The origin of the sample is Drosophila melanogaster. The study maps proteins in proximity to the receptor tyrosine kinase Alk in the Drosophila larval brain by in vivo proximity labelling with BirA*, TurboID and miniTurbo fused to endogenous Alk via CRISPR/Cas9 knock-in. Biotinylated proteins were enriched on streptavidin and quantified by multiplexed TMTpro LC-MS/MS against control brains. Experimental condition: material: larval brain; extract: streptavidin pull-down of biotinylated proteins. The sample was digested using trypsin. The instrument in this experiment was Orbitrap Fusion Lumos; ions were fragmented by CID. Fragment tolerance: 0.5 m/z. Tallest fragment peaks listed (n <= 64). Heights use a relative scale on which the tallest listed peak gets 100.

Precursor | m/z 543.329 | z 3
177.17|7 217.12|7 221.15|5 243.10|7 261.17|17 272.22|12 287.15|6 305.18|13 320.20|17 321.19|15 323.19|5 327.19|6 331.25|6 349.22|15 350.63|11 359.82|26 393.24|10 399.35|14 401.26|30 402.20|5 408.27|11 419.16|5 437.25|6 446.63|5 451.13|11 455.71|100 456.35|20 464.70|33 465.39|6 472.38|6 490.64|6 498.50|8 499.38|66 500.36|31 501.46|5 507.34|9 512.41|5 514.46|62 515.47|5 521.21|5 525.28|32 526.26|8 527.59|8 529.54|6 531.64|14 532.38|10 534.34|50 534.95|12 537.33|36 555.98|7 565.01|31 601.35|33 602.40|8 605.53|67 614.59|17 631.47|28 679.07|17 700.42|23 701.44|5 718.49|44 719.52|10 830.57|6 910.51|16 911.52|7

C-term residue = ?
Arginine, symbol R.

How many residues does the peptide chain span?
13 residues in total.

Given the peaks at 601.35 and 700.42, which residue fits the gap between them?
Gap: 99.07 | Match: valine (V) | Residue mass: 99.07

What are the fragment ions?
272.22 is y2+; 401.26 is y3+; 500.36 is y4+; 601.35 is y5+; 700.42 is y6+; 350.63 is y6++; 910.51 is y8+; 455.71 is y8++; 499.38 is y9++; 532.38 is b3+; 631.47 is b4+; 718.49 is b5+; 408.27 is b6++; 464.70 is b7++; 514.46 is b8++; 565.01 is b9++; 614.59 is b10++; 679.07 is b11++; 555.98 is b9-H2O++; 605.53 is b10-H2O++; 537.33 is p-H2O+++; 402.20 is y3+ iso1; 501.46 is y4+ iso1; 602.40 is y5+ iso1; 701.44 is y6+ iso1; 719.52 is b5+ iso1; 911.52 is y8+ iso1

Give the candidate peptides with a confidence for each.
(+304.21)-GVAVSPIVTVEPR
Posterior probability: 99%
Could also be: none found

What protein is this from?
Ankyrin 2, isoform U (Ank2, M9MRX4), residues 1142 to 1154.

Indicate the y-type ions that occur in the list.
y2, y3, y4, y5, y6, y8 and y9.